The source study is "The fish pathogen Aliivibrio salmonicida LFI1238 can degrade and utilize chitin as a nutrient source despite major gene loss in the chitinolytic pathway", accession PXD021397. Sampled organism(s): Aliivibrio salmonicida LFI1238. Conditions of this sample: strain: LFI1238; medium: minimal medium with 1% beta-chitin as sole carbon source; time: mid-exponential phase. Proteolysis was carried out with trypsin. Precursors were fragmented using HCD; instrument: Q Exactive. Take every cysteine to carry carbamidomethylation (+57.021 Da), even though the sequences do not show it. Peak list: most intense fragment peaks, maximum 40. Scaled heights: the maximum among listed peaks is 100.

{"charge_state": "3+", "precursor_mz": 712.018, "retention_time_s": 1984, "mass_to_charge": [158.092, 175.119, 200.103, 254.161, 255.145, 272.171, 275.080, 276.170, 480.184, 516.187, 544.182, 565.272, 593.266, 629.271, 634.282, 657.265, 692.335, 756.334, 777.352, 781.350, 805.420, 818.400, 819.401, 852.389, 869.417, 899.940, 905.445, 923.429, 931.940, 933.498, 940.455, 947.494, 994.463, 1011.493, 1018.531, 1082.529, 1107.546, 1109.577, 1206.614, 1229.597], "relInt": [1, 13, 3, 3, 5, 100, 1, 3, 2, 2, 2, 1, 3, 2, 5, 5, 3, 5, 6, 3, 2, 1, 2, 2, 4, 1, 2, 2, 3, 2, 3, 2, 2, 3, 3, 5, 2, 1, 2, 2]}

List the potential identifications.
GSM[Oxidation]DHLVIAAAFKGEGFDPR
Confidence: high, 99%
Runners-up: -

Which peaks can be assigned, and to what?
mz,ion
158.092,y1-NH3
175.119,y1
254.161,y2-H2O
255.145,y2-NH3
272.171,y2
276.170,int(FK)
480.184,b5-CH4SO
516.187,a5
544.182,b5
593.266,b6-CH4SO
629.271,a6
657.265,b6
692.335,b7-CH4SO
756.334,b7
777.352,y7
805.420,b8-CH4SO
869.417,b8
905.445,y8
923.429,b18-NH3++
931.940,b18++
940.455,b9
947.494,b10-CH4SO
1011.493,b10
1018.531,b11-CH4SO
1082.529,b11
1229.597,b12

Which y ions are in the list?
y1, y2, y7 and y8.

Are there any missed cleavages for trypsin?
The peptide has 1, after K13.

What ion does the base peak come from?
The ion y2 accounts for m/z 272.171: the last 2 residues (PR), charge 1+.

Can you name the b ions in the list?
b5, b6, b7, b8, b9, b10, b11, b12 and b18.